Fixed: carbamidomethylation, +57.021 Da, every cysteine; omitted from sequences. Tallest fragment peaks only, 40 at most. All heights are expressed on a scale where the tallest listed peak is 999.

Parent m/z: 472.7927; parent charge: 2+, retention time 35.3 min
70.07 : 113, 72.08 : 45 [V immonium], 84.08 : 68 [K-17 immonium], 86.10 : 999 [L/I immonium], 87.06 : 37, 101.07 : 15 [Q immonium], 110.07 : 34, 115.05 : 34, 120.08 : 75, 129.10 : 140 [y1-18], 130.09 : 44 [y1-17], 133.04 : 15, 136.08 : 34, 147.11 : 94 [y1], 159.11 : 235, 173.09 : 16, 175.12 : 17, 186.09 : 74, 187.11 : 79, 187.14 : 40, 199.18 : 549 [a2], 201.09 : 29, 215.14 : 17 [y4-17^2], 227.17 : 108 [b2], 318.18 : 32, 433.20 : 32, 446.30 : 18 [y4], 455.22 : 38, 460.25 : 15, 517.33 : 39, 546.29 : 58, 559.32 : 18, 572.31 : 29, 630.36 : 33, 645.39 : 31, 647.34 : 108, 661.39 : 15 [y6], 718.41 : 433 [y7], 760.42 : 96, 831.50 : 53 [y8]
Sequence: IIGSQSLVK - 99%
Modifications: none; Molecular formula: C42H77N11O13; Intensity explained: 66%; Bonds covered: 5 of 8; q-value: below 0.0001; Observed mass: 943.571 Da; Residues whose order the peaks leave open: S4-Q5, S6-V8
Another precursor seems to contribute: SVITLDGNK [z=2] - b2 187.11, y3 318.18, y4 433.20, y5 546.29, y6 647.34, y7 760.42

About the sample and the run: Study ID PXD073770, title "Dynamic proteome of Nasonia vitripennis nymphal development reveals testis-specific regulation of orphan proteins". Taxon: Nasonia vitripennis. Protein cleavage by trypsin. The data come from Q Exactive HF.